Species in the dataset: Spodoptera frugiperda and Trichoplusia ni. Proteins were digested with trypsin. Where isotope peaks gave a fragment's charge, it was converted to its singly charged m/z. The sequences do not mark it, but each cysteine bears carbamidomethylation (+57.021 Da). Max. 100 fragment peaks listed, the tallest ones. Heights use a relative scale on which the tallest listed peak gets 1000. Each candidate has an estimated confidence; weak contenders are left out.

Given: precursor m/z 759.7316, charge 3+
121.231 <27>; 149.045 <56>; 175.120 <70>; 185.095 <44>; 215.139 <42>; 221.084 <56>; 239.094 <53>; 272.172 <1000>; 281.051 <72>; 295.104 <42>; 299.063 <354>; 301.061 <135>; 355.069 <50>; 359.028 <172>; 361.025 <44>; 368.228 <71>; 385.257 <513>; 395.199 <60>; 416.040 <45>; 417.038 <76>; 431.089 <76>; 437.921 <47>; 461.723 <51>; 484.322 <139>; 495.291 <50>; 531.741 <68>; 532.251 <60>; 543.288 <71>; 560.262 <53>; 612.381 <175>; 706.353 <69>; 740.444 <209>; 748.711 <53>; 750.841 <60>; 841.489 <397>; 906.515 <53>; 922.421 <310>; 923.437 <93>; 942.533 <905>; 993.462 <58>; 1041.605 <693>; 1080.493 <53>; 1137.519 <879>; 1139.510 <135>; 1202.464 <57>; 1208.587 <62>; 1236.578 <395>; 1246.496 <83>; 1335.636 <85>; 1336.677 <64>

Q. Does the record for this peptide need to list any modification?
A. No, there is none to report.

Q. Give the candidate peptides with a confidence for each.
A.
1) RAEVSYTDASGVVTTQQVPIR (0.99)

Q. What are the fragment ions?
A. 942.53 = y8; 1137.52 = b11; 1041.61 = y9; 385.26 = y3; 841.49 = y7; 1236.58 = b12; 922.42 = b8; 740.44 = y6; 612.38 = y5; 484.32 = y4; 1335.64 = b13; 368.23 = y3-17; 543.29 = b5; 175.12 = y1; 706.35 = b6; 531.74 = b10-18^2; 1208.59 = a12; 395.20 = b7-18^2; 993.46 = b9; 560.26 = b11-18^2; 1080.49 = b10; 461.72 = b8^2

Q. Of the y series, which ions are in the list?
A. y1, y3, y4, y5, y6, y7, y8 and y9.

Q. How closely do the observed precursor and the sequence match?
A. The calculated m/z is 759.7326, so the error is -1.4 ppm.

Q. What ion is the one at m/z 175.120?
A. The m/z 175.120 peak is y1, meaning the last residue (R), charge 1+.